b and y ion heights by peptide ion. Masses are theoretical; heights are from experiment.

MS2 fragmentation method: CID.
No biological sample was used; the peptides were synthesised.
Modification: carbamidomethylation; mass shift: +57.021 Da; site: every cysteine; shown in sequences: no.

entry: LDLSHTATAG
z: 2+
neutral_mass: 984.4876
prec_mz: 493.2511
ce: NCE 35
peakList:
  229.118: 48  # b(2)
  248.124: 13  # y(3)
  279.138: 3  # y(6)++
  319.161: 5  # y(4)
  322.654: 5  # y(7)++
  342.202: 12  # b(3)
  379.196: 29  # y(8)++
  420.209: 32  # y(5)
  429.234: 19  # b(4)
  436.709: 69  # y(9)++
  455.735: 9  # b(9)++
  557.268: 16  # y(6)
  566.293: 20  # b(5)
  644.300: 44  # y(7)
  667.341: 12  # b(6)
  738.378: 100  # b(7)
  757.384: 99  # y(8)
  839.426: 3  # b(8)
  872.411: 20  # y(9)

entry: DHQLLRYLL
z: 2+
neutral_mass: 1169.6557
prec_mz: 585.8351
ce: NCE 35
peakList:
  245.186: 2  # y(2)
  253.093: 25  # b(2)
  381.152: 13  # b(3)
  382.214: 10  # b(6)++
  408.249: 2  # y(3)
  463.746: 57  # b(7)++
  494.236: 9  # b(4)
  520.288: 100  # b(8)++
  528.322: 20  # y(8)++
  564.350: 15  # y(4)
  607.320: 7  # b(5)
  677.434: 18  # y(5)
  763.421: 8  # b(6)
  790.519: 25  # y(6)
  918.577: 32  # y(7)
  926.484: 8  # b(7)
  1039.568: 2  # b(8)

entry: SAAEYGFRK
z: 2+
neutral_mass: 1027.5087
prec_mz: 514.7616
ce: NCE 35
peakList:
  159.076: 9  # b(2)
  230.114: 13  # b(3)
  303.214: 4  # y(2)
  335.687: 13  # y(5)++
  359.156: 12  # b(4)
  400.208: 9  # y(6)++
  435.727: 100  # y(7)++
  441.709: 2  # b(8)++
  450.282: 8  # y(3)
  471.246: 14  # y(8)++
  507.304: 49  # y(4)
  670.367: 76  # y(5)
  799.410: 24  # y(6)
  870.447: 20  # y(7)
  882.410: 8  # b(8)

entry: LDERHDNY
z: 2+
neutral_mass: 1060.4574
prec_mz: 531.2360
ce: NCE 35
peakList:
  182.081: 5  # y(1)
  229.118: 5  # b(2)
  296.124: 10  # y(2)
  352.659: 2  # y(5)++
  358.161: 3  # b(3)
  383.678: 13  # b(6)++
  411.151: 3  # y(3)
  417.180: 100  # y(6)++
  440.699: 53  # b(7)++
  474.694: 13  # y(7)++
  514.262: 12  # b(4)
  548.210: 4  # y(4)
  651.321: 13  # b(5)
  704.311: 9  # y(5)
  766.348: 27  # b(6)
  833.354: 6  # y(6)
  880.391: 4  # b(7)
  948.381: 2  # y(7)

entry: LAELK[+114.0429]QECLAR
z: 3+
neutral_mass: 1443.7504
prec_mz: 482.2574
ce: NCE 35
peakList:
  175.119: 4  # y(1)
  185.128: 25  # b(2)
  246.156: 9  # y(2)
  260.139: 2  # y(4)++
  314.171: 12  # b(3)
  324.660: 3  # y(5)++
  335.200: 2  # b(5)++
  359.240: 12  # y(3)
  388.690: 16  # y(6)++
  399.229: 9  # b(6)++
  427.255: 10  # b(4)
  463.751: 10  # b(7)++
  509.759: 34  # y(7)++
  519.271: 25  # y(4)
  543.766: 3  # b(8)++
  566.301: 29  # y(8)++
  600.308: 3  # b(9)++
  630.822: 100  # y(9)++
  648.313: 18  # y(5)
  666.340: 45  # y(10)++
  669.393: 10  # b(5)
  776.372: 7  # y(6)
  797.452: 3  # b(6)

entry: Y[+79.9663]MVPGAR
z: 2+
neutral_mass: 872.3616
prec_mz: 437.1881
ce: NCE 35
peakList:
  175.119: 2  # y(1)
  303.178: 2  # y(3)
  375.077: 23  # b(2)
  400.230: 100  # y(4)
  474.146: 53  # b(3)
  499.299: 15  # y(5)
  571.199: 1  # b(4)
  699.257: 1  # b(6)

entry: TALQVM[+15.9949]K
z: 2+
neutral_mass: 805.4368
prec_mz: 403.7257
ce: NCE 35
peakList:
  147.113: 4  # y(1)
  173.092: 35  # b(2)
  286.176: 7  # b(3)
  294.148: 4  # y(2)
  317.683: 22  # y(5)++
  353.202: 2  # y(6)++
  393.217: 11  # y(3)
  414.235: 2  # b(4)
  513.303: 2  # b(5)
  521.275: 24  # y(4)
  634.359: 100  # y(5)
  660.339: 6  # b(6)
  705.396: 4  # y(6)

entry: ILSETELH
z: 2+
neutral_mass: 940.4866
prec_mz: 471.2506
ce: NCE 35
peakList:
  227.175: 31  # b(2)
  269.161: 2  # y(2)
  314.207: 2  # b(3)
  358.167: 2  # y(6)++
  398.203: 2  # y(3)
  414.709: 2  # y(7)++
  443.250: 5  # b(4)
  499.251: 5  # y(4)
  628.294: 4  # y(5)
  715.326: 100  # y(6)
  828.410: 4  # y(7)

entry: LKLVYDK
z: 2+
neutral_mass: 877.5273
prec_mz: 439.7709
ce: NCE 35
peakList:
  147.113: 3  # y(1)
  242.186: 19  # b(2)
  262.140: 2  # y(2)
  355.270: 5  # b(3)
  383.229: 11  # y(6)++
  425.203: 9  # y(3)
  454.339: 3  # b(4)
  524.271: 16  # y(4)
  617.402: 1  # b(5)
  637.356: 100  # y(5)
  732.429: 8  # b(6)
  765.451: 5  # y(6)